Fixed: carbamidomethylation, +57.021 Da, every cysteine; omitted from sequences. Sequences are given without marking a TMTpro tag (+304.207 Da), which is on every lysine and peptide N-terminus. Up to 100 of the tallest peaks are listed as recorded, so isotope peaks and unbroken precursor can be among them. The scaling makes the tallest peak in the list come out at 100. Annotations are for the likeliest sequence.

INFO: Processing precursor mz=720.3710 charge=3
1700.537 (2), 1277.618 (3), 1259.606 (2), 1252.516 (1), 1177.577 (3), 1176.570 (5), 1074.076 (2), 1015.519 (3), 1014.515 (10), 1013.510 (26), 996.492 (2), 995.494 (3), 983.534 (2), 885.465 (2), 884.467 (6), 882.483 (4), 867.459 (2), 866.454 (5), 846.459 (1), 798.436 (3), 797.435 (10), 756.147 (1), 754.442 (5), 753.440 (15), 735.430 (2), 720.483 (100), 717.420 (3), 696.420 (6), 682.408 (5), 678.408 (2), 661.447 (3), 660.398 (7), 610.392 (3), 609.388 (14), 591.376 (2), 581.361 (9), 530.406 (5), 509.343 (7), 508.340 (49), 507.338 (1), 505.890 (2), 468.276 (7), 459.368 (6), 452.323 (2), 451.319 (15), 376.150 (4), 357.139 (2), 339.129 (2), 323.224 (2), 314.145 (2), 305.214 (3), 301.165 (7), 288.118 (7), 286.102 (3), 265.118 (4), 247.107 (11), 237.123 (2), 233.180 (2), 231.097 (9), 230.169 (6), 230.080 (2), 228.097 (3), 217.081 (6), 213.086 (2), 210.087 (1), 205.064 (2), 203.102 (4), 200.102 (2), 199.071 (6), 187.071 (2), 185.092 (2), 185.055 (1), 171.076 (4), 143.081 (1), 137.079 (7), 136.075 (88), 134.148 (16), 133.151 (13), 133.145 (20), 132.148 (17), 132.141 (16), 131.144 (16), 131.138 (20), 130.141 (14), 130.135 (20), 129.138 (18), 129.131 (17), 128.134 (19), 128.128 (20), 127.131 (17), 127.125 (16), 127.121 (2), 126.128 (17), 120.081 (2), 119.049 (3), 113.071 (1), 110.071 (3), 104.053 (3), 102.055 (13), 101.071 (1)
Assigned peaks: imm(E) 102.055, reporter ion 126.128, reporter ion 127.121, reporter ion 127.125, reporter ion 127.131, reporter ion 128.128, reporter ion 128.134, reporter ion 129.131, reporter ion 129.138, reporter ion 130.135, reporter ion 130.141, reporter ion 131.138, reporter ion 131.144, reporter ion 132.141, reporter ion 132.148, reporter ion 133.145, reporter ion 133.151, reporter ion 134.148, imm(Y) 136.075, imm(Y) isotope 137.079, internal EG 187.071, internal TD-H2O 199.071, internal TE-CO 203.102, internal TE-H2O 213.086, internal TD 217.081, internal TE 231.097, internal YT-CO 237.123, internal YT-H2O 247.107, internal YT 265.118, internal TEG 288.118, cleaved tag 305.214, y1 451.319, y1 isotope 452.323, b1 468.276, y2 508.340, y2 isotope 509.343, b2 581.361, y3-H2O 591.376, y3 609.388, y3 isotope 610.392, y4-H2O 678.408, b3 682.408, y4 696.420, y5-H2O 735.430, y5 753.440, y5 isotope 754.442, b4 797.435, b4 isotope 798.436, b5-H2O 866.454, b5-H2O isotope 867.459, y6 882.483, b5 884.467, b5 isotope 885.465, y7 983.534, b6-H2O 995.494, b6-H2O isotope 996.492, b6 1013.510, b6 isotope 1014.515, b6 2nd isotope 1015.519, b7 1176.570, b7 isotope 1177.577, b8-H2O 1259.606, b8 1277.618
Putative IDs:
1) YLTDSEYTEGSTGK, 99%
Modified residues: only the fixed ones
Molecular formula: C82[13C]14H149N17[15N]4O34
Monoisotopic mass: 2158.0927 Da
Precursor mass error: -0.7 ppm
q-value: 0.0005
From protein: Transient receptor potential cation channel subfamily V member 2 (TRPV2, Q9Y5S1)
Protein positions: 104-117
Taxon: Homo sapiens

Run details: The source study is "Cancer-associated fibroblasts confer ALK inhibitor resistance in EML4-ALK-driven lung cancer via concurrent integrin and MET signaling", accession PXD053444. This sample is of Homo sapiens origin. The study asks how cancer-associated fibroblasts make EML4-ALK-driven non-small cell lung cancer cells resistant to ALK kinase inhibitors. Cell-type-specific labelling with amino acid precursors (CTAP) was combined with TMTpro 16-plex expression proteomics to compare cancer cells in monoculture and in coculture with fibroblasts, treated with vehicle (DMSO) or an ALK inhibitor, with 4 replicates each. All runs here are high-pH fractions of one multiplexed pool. The sample: run type: fraction series; extract: whole proteome (no phospho-enrichment); tmt channels: vehicle (DMSO) or ALK inhibitor (AL1), monoculture or coculture with fibroblasts, 4 replicates each; fraction: 11. The proteins were cleaved with trypsin. MS instrument: Q Exactive | fragmentation: HCD.